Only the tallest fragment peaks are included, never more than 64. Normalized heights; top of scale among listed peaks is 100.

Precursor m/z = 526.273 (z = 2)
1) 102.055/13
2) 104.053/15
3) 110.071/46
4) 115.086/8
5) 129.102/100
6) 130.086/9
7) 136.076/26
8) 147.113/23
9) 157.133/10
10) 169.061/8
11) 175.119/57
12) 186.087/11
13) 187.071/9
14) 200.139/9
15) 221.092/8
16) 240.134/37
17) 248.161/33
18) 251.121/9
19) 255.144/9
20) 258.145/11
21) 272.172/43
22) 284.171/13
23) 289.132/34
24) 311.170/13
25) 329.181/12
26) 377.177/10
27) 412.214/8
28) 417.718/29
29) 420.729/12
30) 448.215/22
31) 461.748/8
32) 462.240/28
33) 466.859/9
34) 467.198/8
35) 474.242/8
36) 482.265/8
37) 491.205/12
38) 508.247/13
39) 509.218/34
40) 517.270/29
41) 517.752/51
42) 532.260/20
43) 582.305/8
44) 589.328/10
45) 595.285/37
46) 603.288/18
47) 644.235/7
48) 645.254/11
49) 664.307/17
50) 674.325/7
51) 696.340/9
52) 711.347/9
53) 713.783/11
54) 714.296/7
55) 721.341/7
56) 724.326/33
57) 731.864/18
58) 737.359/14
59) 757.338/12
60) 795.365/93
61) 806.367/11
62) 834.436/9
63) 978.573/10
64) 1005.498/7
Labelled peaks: {"129.102": "y1-H2O", "517.752": "prec-NH3^2+", "517.270": "prec-H2O^2+", "136.076": "imm. Y", "147.113": "y1", "102.055": "a1", "329.181": "y3-H2O", "589.328": "y5", "200.139": "y2-H2O", "130.086": "y1-NH3", "187.071": "b2", "461.748": "y8^2+", "169.061": "b2-H2O"}
First choice: EGYLNKEAK [fairly high]
Chemical formula: C46H74N12O16; Calculated monoisotopic mass: 1050.5346 Da; Backbone bonds with an ion: 4 of 8; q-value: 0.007; Protein: Gliding motility-associated lipoprotein GldJ (Celly_2068, F0REB5); Protein positions: 190-198; Organism: Cellulophaga lytica; Observed mass: 1050.531 Da; Order not fixed by the main ion series: Y3-L4, N5-A8

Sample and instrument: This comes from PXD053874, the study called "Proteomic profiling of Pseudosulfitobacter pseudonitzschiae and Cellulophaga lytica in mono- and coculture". The study's record names Cellulophaga lytica and Pseudosulfitobacter pseudonitzschiae. Sample conditions: material: cells from agar colonies; medium: RMAR agar (1.2% agar). enzyme=trypsin. The measurements used Orbitrap Exploris 480 as the mass spectrometer and HCD for fragmentation.